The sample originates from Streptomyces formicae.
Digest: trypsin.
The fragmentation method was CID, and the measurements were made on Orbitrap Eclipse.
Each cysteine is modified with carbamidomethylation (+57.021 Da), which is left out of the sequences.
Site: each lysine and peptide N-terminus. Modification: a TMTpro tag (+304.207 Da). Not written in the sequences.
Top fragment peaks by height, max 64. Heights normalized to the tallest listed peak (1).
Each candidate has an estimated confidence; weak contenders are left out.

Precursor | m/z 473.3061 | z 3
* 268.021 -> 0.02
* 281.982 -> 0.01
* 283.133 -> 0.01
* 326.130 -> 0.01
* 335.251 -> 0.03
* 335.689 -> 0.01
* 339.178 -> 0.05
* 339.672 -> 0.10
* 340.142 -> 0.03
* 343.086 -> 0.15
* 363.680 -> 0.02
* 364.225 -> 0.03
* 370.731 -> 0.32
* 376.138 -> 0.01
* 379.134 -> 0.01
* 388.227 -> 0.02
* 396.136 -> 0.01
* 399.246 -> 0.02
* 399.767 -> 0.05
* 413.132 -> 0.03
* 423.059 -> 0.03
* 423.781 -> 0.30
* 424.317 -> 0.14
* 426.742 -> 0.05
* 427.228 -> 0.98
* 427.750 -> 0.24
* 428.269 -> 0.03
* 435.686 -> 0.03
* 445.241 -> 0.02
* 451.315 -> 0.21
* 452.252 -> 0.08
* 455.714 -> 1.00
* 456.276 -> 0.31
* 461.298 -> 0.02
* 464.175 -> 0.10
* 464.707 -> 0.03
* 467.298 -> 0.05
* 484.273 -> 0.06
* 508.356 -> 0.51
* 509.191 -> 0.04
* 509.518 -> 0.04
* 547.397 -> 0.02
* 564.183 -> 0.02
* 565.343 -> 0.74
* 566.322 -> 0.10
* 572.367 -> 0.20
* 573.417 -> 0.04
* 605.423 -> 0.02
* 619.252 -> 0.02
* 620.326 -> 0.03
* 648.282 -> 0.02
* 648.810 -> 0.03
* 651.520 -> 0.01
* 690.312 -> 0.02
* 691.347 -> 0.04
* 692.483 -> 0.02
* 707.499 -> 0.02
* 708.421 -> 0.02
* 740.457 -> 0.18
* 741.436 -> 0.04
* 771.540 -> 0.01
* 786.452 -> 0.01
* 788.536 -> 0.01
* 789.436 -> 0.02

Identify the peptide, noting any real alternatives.
APVPALGGK (confidence 99%)

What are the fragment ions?
y1 at 451.315, y2 at 508.356, y3 at 565.343, y6^2 at 423.781, b3 at 572.367, b5 at 740.457, precursor-18^3 at 467.298

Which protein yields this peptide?
UvrABC system protein B (uvrB, A0A291Q5Z6), residues 633 to 641.

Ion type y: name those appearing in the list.
y1, y2, y3 and y6.

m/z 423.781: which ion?
m/z 423.781 is labelled y6^2, which refers to the last 6 residues (PALGGK), charge 2+.

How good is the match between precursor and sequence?
From the calculated m/z, 473.3056, an error of +1.0 ppm follows.